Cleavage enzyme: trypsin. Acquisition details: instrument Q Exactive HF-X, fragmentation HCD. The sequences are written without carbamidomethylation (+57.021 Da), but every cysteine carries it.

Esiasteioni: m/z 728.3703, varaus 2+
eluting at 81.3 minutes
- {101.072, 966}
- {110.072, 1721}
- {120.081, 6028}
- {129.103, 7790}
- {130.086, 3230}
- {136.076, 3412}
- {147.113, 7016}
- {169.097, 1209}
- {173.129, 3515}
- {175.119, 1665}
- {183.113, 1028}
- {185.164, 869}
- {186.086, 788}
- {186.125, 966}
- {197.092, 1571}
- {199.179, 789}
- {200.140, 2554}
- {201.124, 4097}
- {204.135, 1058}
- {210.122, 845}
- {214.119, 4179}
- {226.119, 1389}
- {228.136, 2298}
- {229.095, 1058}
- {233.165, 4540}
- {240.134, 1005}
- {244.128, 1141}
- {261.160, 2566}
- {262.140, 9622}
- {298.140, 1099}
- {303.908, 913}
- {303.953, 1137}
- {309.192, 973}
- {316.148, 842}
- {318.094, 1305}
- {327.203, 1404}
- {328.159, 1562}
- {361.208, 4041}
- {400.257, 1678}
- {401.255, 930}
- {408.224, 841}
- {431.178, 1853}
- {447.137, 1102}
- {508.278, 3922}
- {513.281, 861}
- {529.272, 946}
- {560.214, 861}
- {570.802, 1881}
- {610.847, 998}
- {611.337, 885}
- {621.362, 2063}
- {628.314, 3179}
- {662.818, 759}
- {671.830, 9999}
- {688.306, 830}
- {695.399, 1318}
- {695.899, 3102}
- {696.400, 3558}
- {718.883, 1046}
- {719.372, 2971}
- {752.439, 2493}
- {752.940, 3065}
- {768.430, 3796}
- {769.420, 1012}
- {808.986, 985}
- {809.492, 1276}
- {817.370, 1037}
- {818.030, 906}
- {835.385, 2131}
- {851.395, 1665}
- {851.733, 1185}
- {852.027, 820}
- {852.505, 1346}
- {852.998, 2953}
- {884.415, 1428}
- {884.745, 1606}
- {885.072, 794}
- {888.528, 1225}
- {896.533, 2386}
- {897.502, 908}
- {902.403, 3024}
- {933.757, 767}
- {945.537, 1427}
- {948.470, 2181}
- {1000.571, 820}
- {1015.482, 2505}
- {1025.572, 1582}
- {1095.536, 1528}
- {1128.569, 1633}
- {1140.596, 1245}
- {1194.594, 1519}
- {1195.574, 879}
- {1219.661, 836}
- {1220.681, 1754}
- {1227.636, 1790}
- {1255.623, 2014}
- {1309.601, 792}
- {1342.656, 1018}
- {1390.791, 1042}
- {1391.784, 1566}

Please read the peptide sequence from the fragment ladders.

In neutral form, the 2+ precursor at m/z 728.3703 has a mass of 1454.726 Da.

y series, read from the C-terminus, starting from water plus a proton (19.018):
y1 147.113: +128.095 = K
y2 262.140: +115.027 = D
y3 361.208: +99.068 = V
y4 508.278: +147.070 = F
y5 621.362: +113.084 = L/I
y6 768.430: +147.068 = F
y7 896.533: +128.103 = K
y8 1025.572: +129.039 = E
y9 1140.596: +115.024 = D
y10 1255.623: +115.027 = D
y11 1342.656: +87.033 = S
Gap between the last y ion and the whole peptide (MH+): 113.08 = L/I

Here is the b series, read from the N-terminus and starting from a proton (1.007):
b2 201.124: +200.117 = a gap that could be L/I + S, or T + V
b3 316.148: +115.024 = D
b4 431.178: +115.030 = D
b? 835.385: +404.207 = a gap, not read here
b? 948.470: +113.085 = L/I
b? 1095.536: +147.066 = F
The whole peptide (MH+ - H2O) lies 342.19 above the last b ion, matching a gap that could be R + W

Record: peptide LSDDEKFLFVDK, matched; mass 1454.729 Da, calculated. Note that the steps do not separate L from I.

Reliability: almost certain, 99%
Assigned peaks: 120.08 = imm. F, 129.10 = y1-H2O, 130.09 = y1-NH3, 147.11 = y1, 173.13 = a2, 183.11 = b2-H2O, 201.12 = b2, 233.17 = internal FL-CO, 244.13 = y2-H2O, 261.16 = internal FL, 262.14 = y2, 298.14 = b3-H2O, 316.15 = b3, 318.09 = internal SDD, 361.21 = y3, 431.18 = b4, 447.14 = internal SDDE, 508.28 = y4, 570.80 = y9++, 621.36 = y5, 628.31 = y10++, 671.83 = y11++, 719.37 = p-H2O++, 768.43 = y6, 817.37 = b7-H2O, 835.39 = b7, 896.53 = y7, 948.47 = b8, 1025.57 = y8, 1095.54 = b9, 1140.60 = y9, 1255.62 = y10, 1342.66 = y11